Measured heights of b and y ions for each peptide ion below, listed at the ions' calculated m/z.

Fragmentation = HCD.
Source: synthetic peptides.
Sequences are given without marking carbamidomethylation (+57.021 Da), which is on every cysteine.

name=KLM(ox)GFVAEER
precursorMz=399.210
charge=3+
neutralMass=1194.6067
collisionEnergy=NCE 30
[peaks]
[175.119,1665] = y1
[195.114,261] = b3^2
[217.106,15] = y3^2
[223.625,53] = b4^2
[242.186,137] = b2
[252.624,502] = y4^2
[297.159,64] = b5^2
[302.158,114] = y5^2
[304.162,3904] = y2
[389.222,384] = b3
[433.204,4094] = y3
[446.243,1718] = b4
[504.241,10000] = y4
[593.312,4175] = b5
[603.310,1465] = y5
[692.380,1093] = b6
[763.417,94] = b7

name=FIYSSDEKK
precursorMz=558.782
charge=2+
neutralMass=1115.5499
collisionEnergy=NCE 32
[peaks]
[147.113,344] = y1
[261.160,2644] = b2
[275.208,1157] = y2
[347.174,19] = y6^2
[404.250,637] = y3
[424.223,148] = b3
[428.706,687] = y7^2
[485.248,281] = y8^2
[511.255,37] = b4
[519.277,260] = y4
[606.309,1039] = y5
[693.341,2844] = y6
[856.405,10000] = y7
[969.489,626] = y8

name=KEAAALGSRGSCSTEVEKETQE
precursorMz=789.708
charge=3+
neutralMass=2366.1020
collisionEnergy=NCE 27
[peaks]
[148.060,3184] = y1
[258.145,2478] = b2
[276.119,2367] = y2
[329.182,1828] = b3
[377.167,2128] = y3
[400.219,1397] = b4
[471.256,1598] = b5
[471.262,1598] = b10^2
[584.340,1671] = b6
[634.304,1776] = y5
[688.833,1437] = b14^2
[753.354,2767] = b15^2
[763.347,1884] = y6
[802.888,4635] = b16^2
[862.415,1194] = y7
[867.410,5193] = b17^2
[892.392,3738] = y16^2
[931.457,2131] = b18^2
[948.934,3612] = y17^2
[984.452,4884] = y18^2
[995.979,3406] = b19^2
[1019.971,3798] = y19^2
[1046.502,3566] = b20^2
[1055.490,9482] = y20^2
[1120.011,10000] = y21^2

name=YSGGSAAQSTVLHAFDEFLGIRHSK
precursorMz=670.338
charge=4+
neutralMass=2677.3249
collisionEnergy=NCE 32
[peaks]
[147.113,1997] = y1
[234.145,644] = y2
[251.103,6274] = b2
[405.751,1083] = y7^2
[519.604,842] = y13^3
[527.305,834] = y4
[543.806,821] = y9^2
[557.298,861] = y14^3
[640.389,703] = y5
[653.015,1040] = y17^3
[695.701,1455] = y18^3
[697.410,4768] = y6
[710.373,2421] = y12^2
[719.380,2085] = y19^3
[772.069,962] = y21^3
[778.902,5703] = y13^2
[810.084,1362] = y23^3
[835.444,5127] = y14^2
[884.978,2700] = y15^2
[935.502,4734] = y16^2
[979.018,10000] = y17^2
[1043.047,4492] = y18^2
[1078.566,6479] = y19^2
[1086.605,2240] = y9
[1114.085,1599] = y20^2
[1201.632,1334] = y10
[1419.738,1202] = y12
[1556.797,1168] = y13

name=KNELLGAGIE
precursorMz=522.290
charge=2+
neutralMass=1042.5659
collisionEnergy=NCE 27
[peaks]
[148.060,9282] = y1
[243.145,206] = b2
[261.145,1573] = y2
[318.166,869] = y3
[328.192,118] = b6^2
[363.711,837] = b7^2
[372.188,425] = b3
[389.203,280] = y4
[392.222,1290] = b8^2
[446.225,1340] = y5
[448.764,289] = b9^2
[485.272,857] = b4
[559.309,643] = y6
[598.356,2390] = b5
[655.377,804] = b6
[672.393,121] = y7
[726.414,2180] = b7
[783.436,10000] = b8
[801.435,37] = y8
[896.520,4456] = b9

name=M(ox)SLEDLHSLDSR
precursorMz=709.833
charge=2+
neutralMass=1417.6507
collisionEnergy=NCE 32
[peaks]
[175.119,1512] = y1
[235.075,2317] = b2
[262.151,10000] = y2
[348.159,1605] = b3
[357.680,492] = y6^2
[377.178,706] = y3
[471.736,318] = y8^2
[477.201,644] = b4
[490.262,563] = y4
[536.257,533] = y9^2
[577.294,3455] = y5
[592.228,630] = b5
[592.799,1096] = y10^2
[636.315,797] = y11^2
[714.353,4429] = y6
[827.437,2407] = y7
[842.371,404] = b7
[942.464,3000] = y8
[1071.506,2869] = y9
[1157.514,1140] = b10
[1184.591,1680] = y10
[1271.623,756] = y11

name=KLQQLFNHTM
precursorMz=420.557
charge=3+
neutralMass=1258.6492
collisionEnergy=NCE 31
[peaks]
[150.058,4327] = y1
[185.626,693] = b3^2
[242.186,3925] = b2
[249.655,711] = b4^2
[251.106,1497] = y2
[325.142,1190] = y5^2
[370.245,6838] = b3
[388.165,6750] = y3
[498.303,9551] = b4
[502.208,8927] = y4
[611.388,3494] = b5
[649.276,10000] = y5
[762.360,965] = y6

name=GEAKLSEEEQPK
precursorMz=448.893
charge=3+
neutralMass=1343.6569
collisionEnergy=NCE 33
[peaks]
[147.113,2927] = y1
[187.071,6455] = b2
[244.166,10000] = y2
[258.108,1229] = b3
[372.224,1164] = y3
[386.203,1214] = b4
[480.238,1018] = y8^2
[501.267,4402] = y4
[544.285,2476] = y9^2
[579.804,7759] = y10^2
[586.320,2394] = b6
[630.309,4678] = y5
[715.362,1003] = b7
[759.352,2068] = y6
[846.384,5068] = y7
[959.468,7300] = y8

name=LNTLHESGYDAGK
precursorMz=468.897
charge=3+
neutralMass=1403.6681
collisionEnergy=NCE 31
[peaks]
[147.113,6226] = y1
[204.134,3059] = y2
[228.134,2025] = b2
[275.171,4250] = y3
[390.198,1947] = y4
[482.212,7510] = y9^2
[538.754,2040] = y10^2
[589.278,5493] = y11^2
[610.283,3015] = y6
[646.299,10000] = y12^2
[697.315,3298] = y7
[826.358,3965] = y8
[963.417,3899] = y9

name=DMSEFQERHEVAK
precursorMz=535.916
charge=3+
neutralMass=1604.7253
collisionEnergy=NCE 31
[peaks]
[147.113,649] = y1
[218.150,641] = y2
[247.075,939] = b2
[317.218,331] = y3
[334.107,155] = b3
[370.214,63] = y6^2
[434.735,95] = y7^2
[446.261,60] = y4
[498.765,281] = y8^2
[572.299,1616] = y9^2
[583.320,102] = y5
[636.820,1334] = y10^2
[680.336,10000] = y11^2
[739.421,74] = y6
[745.856,259] = y12^2

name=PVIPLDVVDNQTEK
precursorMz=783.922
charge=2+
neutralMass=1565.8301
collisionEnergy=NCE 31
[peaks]
[147.113,359] = y1
[197.128,10000] = b2
[276.155,98] = y2
[310.213,2849] = b3
[377.203,148] = y3
[407.265,274] = b4
[505.262,221] = y4
[619.305,981] = y5
[629.320,1992] = y11^2
[635.376,108] = b6
[685.862,1014] = y12^2
[734.332,815] = y6
[833.400,781] = y7
[932.468,820] = y8
[1047.495,1059] = y9
[1160.579,602] = y10
[1257.632,7363] = y11
[1370.716,610] = y12